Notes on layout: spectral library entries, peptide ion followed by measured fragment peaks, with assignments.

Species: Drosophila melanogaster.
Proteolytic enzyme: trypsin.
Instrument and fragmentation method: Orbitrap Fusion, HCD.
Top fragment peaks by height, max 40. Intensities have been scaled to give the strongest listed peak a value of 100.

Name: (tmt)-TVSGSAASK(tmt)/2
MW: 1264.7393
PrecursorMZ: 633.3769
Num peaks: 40
110.071 12
136.076 6
173.149 8
176.160 10
186.153 5
188.159 9
230.170 100 cleaved tag
248.180 4
273.212 5
287.192 8
303.222 15 a1
331.217 32 b1
345.198 5
376.275 36 y1
402.291 13 a2
430.286 21 b2
463.307 20 y2
489.322 5 a3
517.319 13 b3
534.344 15 y3
574.341 10 b4
605.383 12 y4
611.364 6
615.367 7
624.371 13 prec-H2O^2
661.371 20 b5
692.411 8 y5
704.414 7 a6
732.409 19 b6
749.434 14 y6
803.446 14 b7
836.466 35 y7
890.477 10 b8
908.488 9
935.534 20 y8
1036.582 16
1089.610 6
1092.619 5
1107.620 57
1110.630 34
Assignment confidence: confident

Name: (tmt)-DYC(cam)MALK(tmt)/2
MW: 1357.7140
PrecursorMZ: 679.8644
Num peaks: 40
120.081 6
136.075 25 immonium Y
176.159 7
186.153 7
187.144 7
188.159 13
227.962 7
230.170 100 cleaved tag
248.180 20
273.211 17
324.101 6 YC(cam) internal
345.196 68 b1
376.275 64 y1
477.323 18
480.265 18 a2
489.359 28 y2
508.261 19 b2
533.277 8
560.396 28 y3
577.281 6
590.407 6
640.296 27 a3
668.290 45 b3
691.435 20 y4
696.340 11
708.320 5
765.360 9
771.334 23 a4
783.374 9
799.331 52 b4
842.374 17 a5
851.466 18 y5
870.367 68 b5
955.460 6 a6
983.452 25 b6
1001.460 9
1014.532 28 y6
1129.556 12
1200.593 51
1203.601 29
Assignment confidence: confident

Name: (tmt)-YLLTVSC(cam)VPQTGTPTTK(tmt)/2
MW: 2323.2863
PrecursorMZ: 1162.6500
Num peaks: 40
138.055 7
176.159 6
226.118 15 PQ internal
227.960 6
230.170 77 cleaved tag
327.166 6 PQT internal
365.238 16 a1
376.275 25 y1
393.233 58 b1
467.223 5
477.322 19 y2
506.317 65 b2
591.405 9 a3
619.401 52 b3
675.423 100 y4
702.437 19 b4-H2O
720.448 60 b4
776.469 10 y5
791.521 6 a5
801.507 19 b5-H2O
819.517 26 b5
833.492 19 y6
888.538 7 b6-H2O
906.549 22 b6
934.540 17 y7
957.556 5
975.570 9
1038.584 15 a7
1048.568 19 b7-H2O
1066.579 21 b7
1074.639 9
1075.643 12
1115.624 5
1137.653 8 a8
1141.640 10 y9-H2O
1159.650 62 y9
1165.646 15 b8
1166.650 18 b8 13C
1505.780 7 y12
1506.786 11 y12 13C
Assignment confidence: confident